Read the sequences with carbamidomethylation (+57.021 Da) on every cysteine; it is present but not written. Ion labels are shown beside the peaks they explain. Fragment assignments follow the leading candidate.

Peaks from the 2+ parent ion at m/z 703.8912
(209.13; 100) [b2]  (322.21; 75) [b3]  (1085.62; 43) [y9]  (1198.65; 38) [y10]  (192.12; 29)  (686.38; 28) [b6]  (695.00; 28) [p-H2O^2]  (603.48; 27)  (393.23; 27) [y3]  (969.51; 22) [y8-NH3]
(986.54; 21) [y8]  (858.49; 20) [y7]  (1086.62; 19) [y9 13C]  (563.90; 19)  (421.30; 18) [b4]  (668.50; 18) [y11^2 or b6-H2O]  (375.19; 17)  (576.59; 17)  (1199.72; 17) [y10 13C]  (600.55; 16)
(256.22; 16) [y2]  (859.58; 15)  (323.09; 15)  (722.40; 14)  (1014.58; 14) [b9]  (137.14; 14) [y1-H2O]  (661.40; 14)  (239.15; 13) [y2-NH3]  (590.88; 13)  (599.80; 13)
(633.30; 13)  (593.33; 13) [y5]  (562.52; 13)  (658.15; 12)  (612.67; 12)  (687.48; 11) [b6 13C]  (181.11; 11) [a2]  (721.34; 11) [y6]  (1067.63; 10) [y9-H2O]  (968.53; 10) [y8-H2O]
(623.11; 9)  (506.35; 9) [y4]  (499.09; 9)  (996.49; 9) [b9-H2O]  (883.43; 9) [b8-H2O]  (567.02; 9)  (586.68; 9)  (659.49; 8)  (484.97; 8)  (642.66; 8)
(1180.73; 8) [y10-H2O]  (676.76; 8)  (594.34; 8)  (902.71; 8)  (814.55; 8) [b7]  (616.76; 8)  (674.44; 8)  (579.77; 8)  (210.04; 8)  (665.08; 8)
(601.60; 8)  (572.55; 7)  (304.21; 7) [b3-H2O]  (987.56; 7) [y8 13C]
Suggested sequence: AHLVQHQSIHTK(+8) (prob. 99%)
Modifications: a heavy SILAC label on K12
Monoisotopic mass: 1405.7670 Da
Error: +0.6 ppm
Precursor neutral mass: 1405.768 Da

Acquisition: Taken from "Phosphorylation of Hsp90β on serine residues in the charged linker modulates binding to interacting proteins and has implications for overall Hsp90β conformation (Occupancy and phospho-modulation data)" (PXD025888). organism=Homo sapiens. MS/MS acquired on Orbitrap Fusion. Fragments were measured at unit resolution, so match them within 0.5 m/z.